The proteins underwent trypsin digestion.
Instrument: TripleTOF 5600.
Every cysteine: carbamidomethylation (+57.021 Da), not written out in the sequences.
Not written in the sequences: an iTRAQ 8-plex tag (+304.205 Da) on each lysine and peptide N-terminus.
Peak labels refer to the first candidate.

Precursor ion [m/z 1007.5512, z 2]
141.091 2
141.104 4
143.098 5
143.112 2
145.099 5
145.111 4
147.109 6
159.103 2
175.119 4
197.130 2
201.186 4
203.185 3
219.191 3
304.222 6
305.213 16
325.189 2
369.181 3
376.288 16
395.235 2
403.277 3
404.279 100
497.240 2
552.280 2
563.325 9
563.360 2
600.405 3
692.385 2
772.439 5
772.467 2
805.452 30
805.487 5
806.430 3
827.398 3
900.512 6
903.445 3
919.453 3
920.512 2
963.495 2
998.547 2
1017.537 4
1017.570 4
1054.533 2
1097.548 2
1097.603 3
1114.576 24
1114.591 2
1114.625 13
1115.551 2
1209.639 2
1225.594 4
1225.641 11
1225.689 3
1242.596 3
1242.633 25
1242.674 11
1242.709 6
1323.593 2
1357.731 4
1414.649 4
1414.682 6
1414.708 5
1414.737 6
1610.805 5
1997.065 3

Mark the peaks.
y1 175.119 | int PV 197.130 | whole tag 305.213 | a1 376.288 | b1 404.279 | y4 563.325 | b3 600.405 | y5 692.385 | b5 772.439 | y6 805.452 | b6 900.512 | y7-NH3 903.445 | parent-H2O 2+ 998.547 | y8 1017.537 | y9-NH3 1097.548 | y9 1114.591 | b9 1209.639 | y10-NH3 1225.641 | y10 1242.633 | y12 1414.708 | y14 1610.805

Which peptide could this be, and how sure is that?
VPVGDQPPDIEFQIR
Match confidence: 0.99